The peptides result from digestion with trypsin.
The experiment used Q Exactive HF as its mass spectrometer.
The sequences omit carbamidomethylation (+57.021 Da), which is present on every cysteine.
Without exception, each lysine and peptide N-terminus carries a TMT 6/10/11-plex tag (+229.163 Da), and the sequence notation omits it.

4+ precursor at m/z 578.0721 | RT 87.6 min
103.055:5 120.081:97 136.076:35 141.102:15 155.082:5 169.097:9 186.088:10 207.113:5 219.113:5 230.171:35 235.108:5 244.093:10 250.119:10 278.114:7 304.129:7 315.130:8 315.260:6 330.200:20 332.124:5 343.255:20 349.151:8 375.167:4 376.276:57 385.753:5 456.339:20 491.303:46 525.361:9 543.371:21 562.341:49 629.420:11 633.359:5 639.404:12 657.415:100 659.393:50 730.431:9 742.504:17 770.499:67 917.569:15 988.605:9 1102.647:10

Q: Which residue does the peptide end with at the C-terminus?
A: K, lysine.

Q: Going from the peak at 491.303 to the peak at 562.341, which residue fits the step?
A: Subtraction gives 71.038, which matches the residue mass of alanine (A) (71.037).

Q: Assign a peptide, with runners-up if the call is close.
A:
1) LLSNLFANYAGADAPADK: very strong, 99%

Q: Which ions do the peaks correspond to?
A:
y1	376.28
y2	491.30
y3	562.34
y4	659.39
y4^2	330.20
y5	730.43
b1	343.26
b2	456.34
b3	543.37
b4	657.42
b5	770.50
b6	917.57
b7	988.61
b8	1102.65
b3-18	525.36
b4-18	639.40
a1	315.26
a4	629.42
a5	742.50
AP-28 internal	141.10
AP internal	169.10
AN internal	186.09
YA-28 internal	207.11
FA internal	219.11
YA internal	235.11
GAD internal	244.09
NY-28 internal	250.12
NY internal	278.11
AGAD internal	315.13
ANY internal	349.15
F immonium	120.08
Y immonium	136.08
whole tag	230.17